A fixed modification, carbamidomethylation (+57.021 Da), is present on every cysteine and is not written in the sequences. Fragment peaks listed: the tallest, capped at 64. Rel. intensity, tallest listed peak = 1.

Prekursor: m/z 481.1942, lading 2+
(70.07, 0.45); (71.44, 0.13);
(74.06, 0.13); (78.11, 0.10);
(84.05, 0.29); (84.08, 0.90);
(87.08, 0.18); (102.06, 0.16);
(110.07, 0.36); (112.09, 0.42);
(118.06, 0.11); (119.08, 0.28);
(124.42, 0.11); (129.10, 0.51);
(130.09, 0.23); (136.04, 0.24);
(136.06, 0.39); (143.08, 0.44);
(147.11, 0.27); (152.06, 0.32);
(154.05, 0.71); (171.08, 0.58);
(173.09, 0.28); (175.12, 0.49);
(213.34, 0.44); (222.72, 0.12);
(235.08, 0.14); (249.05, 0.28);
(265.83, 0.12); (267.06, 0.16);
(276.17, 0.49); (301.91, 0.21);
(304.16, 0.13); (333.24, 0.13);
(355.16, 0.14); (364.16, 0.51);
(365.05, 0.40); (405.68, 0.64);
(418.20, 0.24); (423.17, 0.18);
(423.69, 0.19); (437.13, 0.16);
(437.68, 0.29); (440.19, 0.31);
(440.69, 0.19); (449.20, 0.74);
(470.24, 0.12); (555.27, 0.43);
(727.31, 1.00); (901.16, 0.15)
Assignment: SM[+15.9949]GDHNER
ID confidence: near certain, 99%
Other candidates: nothing close
Modifications: oxidation on M2
Molecular formula: C35H56N14O16S
Monoisotopic mass: 960.3719 Da
Precursor error: +2.0 ppm
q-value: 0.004
Protein: Midasin (MDN1, Q9NU22)
Protein positions: 5109-5116
Organism: Homo sapiens
Order taken from the database: G3-D4
Explained peaks:
| m/z | ion |
|---|---|
| 84.05 | imm E-H2O |
| 102.06 | imm E |
| 110.07 | imm H |
| 112.09 | imm R-NH3 |
| 171.08 | b2-CH4SO+ |
| 175.12 | y1+ |
| 235.08 | b2+ |
| 304.16 | y2+ |
| 355.16 | y6-H2O++ |
| 364.16 | y6++ |
| 405.68 | y7-CH4SO++ |
| 418.20 | y3+ |
| 437.68 | y7++ |
| 449.20 | precursor-CH4SO++ |
| 555.27 | y4+ |
| 727.31 | y6+ |

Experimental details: The sample material stems from Homo sapiens. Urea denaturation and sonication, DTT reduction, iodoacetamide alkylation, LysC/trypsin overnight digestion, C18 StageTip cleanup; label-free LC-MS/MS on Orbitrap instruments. Experimental condition: time: 7 h; method: label-free. Peptides were generated by digestion with trypsin. Note that fragmentation was by HCD.